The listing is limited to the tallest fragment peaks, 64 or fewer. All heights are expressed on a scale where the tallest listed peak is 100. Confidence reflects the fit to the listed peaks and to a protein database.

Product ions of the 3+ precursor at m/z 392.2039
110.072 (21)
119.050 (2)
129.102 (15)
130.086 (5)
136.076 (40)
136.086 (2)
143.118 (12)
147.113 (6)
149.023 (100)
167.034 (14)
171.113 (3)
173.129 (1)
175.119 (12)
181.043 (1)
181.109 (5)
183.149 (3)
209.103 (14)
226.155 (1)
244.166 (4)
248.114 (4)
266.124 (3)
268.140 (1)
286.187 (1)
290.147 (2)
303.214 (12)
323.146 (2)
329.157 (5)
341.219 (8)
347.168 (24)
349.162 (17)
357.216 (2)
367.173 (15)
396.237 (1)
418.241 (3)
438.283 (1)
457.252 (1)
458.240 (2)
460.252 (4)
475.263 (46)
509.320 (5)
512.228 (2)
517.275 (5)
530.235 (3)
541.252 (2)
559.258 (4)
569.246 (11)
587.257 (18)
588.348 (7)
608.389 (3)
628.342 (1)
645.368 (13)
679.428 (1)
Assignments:
147.113	y1 +K
303.214	y2 +R
418.241	y3 +D
475.263	y4 +G
588.348	y5 +L
645.368	y6 +G
209.103	b2 +HA
266.124	b3 +G
367.173	b4 +T
530.235	b5 +Y
587.257	b6 +G
129.102	y1-H2O
130.086	y1-NH3
286.187	y2-NH3
457.252	y4-H2O
458.240	y4-NH3
628.342	y6-NH3
248.114	b3-H2O
349.162	b4-H2O
512.228	b5-H2O
569.246	b6-H2O
181.109	a2
559.258	a6
143.118	GL-CO internal
171.113	GL internal
329.157	GDR internal
110.072	imm. H
136.076	imm. Y
Candidates:
1. HAGTYGLGDRK [0.99]
Modified residues: none | Precursor mass error: +0.7 ppm | Explained intensity: 59% | Cleavages seen: 9 of 10 | Organism: Homo sapiens | Observed mass: 1173.590 Da

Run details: Sampled organism(s): Homo sapiens. The technique used to fragment the peptides was HCD.